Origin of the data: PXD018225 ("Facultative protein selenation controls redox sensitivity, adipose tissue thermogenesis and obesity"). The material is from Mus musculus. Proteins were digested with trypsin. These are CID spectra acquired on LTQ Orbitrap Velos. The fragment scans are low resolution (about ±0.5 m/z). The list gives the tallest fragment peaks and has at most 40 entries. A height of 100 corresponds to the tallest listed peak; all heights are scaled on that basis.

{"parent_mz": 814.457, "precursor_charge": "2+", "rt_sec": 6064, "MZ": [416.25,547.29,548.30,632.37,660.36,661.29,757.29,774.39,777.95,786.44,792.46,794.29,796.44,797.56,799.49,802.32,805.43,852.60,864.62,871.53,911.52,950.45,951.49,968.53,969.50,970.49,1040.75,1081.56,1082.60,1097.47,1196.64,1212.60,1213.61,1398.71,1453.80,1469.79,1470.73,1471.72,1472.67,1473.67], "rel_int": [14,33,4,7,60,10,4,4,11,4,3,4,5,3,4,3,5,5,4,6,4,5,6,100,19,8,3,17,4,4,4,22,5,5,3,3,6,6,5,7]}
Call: [TMT6plex]-WMLPPGWVSLGR
Est. probability: 99%
Modified residues: a TMT 6/10/11-plex tag on the N-terminus; Calculated monoisotopic mass: 1626.8907 Da; Explained intensity: 78%; Bonds covered: 9 of 11; Measured neutral mass: 1626.899 Da
Explained peaks: y(9) = 968.53, b(3) = 660.36, b(2) = 547.29, y(11) = 1212.60, y(9) isotope = 969.50, y(10) = 1081.56, b(1) = 416.25, b(3) isotope = 661.29, a(3) = 632.37, y(8) = 871.53, y(9)-NH3 = 951.49, y(9)-H2O = 950.45, y(11) isotope = 1213.61, parent-H2O++ = 805.43, y(10) isotope = 1082.60, b(2) isotope = 548.30, b(8) = 1196.64, b(7) = 1097.47, y(7) = 774.39, b(6) = 911.52, b(11) = 1453.80